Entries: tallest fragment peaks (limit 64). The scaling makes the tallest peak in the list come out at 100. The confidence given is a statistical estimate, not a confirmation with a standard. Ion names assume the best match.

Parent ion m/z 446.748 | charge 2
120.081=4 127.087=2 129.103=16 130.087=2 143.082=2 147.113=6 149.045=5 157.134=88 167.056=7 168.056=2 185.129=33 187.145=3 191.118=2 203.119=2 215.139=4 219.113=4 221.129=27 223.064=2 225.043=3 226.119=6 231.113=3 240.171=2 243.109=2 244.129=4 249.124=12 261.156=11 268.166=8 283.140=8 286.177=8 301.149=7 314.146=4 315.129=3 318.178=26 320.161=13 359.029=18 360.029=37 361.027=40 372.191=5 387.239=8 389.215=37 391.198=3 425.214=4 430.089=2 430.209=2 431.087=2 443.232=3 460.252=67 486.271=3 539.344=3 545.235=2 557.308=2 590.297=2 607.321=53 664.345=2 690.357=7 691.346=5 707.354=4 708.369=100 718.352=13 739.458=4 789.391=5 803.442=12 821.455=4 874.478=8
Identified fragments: 120.081: immonium F | 129.103: y1-H2O | 130.087: y1-NH3 | 143.082: int(AA) | 147.113: y1 | 157.134: a2 | 185.129: b2 | 187.145: int(LT-CO) | 191.118: int(FA-CO) | 215.139: int(LT) | 219.113: int(FA) | 221.129: int(TF-CO) | 231.113: int(TF-H2O) | 243.109: int(AGN) | 244.129: y2-NH3 | 249.124: int(TF) | 261.156: y2 | 268.166: b3-H2O | 286.177: b3 | 301.149: y3-NH3 | 314.146: int(AAGN) | 318.178: y3 | 320.161: int(TFA) | 372.191: y4-NH3 | 389.215: y4 | 391.198: int(TFAA) | 460.252: y5 | 486.271: b5-H2O | 557.308: b6-H2O | 590.297: y6-NH3 | 607.321: y6 | 690.357: y7-H2O | 691.346: y7-NH3 | 708.369: y7 | 803.442: y8-H2O | 821.455: y8
Ranked matches: {"ALTFAAGNK": "near certain, 99%"}
Monoisotopic mass: 891.4814 Da | Neutral mass: 891.481 Da

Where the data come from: The study covers Spodoptera frugiperda and Trichoplusia ni. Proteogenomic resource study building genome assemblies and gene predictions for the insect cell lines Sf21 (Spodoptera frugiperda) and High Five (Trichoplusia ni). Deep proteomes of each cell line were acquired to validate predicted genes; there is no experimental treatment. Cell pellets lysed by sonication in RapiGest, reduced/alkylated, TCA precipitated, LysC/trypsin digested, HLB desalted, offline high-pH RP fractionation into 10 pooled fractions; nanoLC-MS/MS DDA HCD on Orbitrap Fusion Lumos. The sample: strain: High Five; material: cells; extract: tryptic peptides, high pH reversed-phase prefractionated; method: MaxQuant Andromeda peak list, HCD FTMS. Protein cleavage by trypsin. Multiply charged fragments may be listed at their singly charged m/z, since the data were charge-deconvoluted.